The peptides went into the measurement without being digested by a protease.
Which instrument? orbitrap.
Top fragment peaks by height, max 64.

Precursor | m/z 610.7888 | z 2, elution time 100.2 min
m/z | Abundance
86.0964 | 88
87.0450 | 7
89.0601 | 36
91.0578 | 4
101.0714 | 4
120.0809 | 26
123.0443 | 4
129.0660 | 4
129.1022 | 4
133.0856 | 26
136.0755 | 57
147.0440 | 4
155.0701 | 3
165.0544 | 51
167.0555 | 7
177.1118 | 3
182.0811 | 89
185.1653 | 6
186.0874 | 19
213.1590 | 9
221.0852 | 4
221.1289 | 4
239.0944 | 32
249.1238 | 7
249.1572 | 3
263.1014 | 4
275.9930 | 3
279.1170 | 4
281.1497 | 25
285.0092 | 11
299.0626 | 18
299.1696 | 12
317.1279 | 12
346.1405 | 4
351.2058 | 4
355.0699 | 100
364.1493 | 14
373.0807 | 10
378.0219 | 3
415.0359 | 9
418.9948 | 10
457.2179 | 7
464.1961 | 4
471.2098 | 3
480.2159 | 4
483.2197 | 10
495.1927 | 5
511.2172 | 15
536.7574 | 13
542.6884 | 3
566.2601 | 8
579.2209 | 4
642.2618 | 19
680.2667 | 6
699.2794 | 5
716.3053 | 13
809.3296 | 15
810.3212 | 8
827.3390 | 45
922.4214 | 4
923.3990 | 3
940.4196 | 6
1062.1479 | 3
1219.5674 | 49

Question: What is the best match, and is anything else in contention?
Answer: FTDFMGQIVY (near certain)

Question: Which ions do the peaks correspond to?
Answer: {"y1": 182.0811, "y2": 281.1497, "b2": 249.1238, "b3": 364.1493, "b4": 511.2172, "b5": 642.2618, "b6": 699.2794, "b7": 827.3390, "b8": 940.4196, "b3-18": 346.1405, "b7-18": 809.3296, "b7-17": 810.3212, "b8-18": 922.4214, "b8-17": 923.3990, "a2": 221.1289, "IV-28 internal": 185.1653, "GQ internal": 186.0874, "IV internal": 213.1590, "DF internal": 263.1014, "FM internal": 279.1170, "GQI internal": 299.1696, "MGQ internal": 317.1279, "FMGQ internal": 464.1961, "TDFM internal": 495.1927, "Imm-L/I": 86.0964, "Imm-Q": 101.0714, "Imm-F": 120.0809, "Imm-Y": 136.0755}

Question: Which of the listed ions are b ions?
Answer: b2, b3, b4, b5, b6, b7 and b8.

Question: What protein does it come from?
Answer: Membrane-associated transporter protein (SLC45A2, Q9UMX9), residues 338 to 347.

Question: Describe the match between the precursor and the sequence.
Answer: Calculated m/z: 610.7864; error: +3.8 ppm.

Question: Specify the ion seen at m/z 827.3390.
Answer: m/z 827.3390, ion b7, the first 7 residues (FTDFMGQ), charge 1+.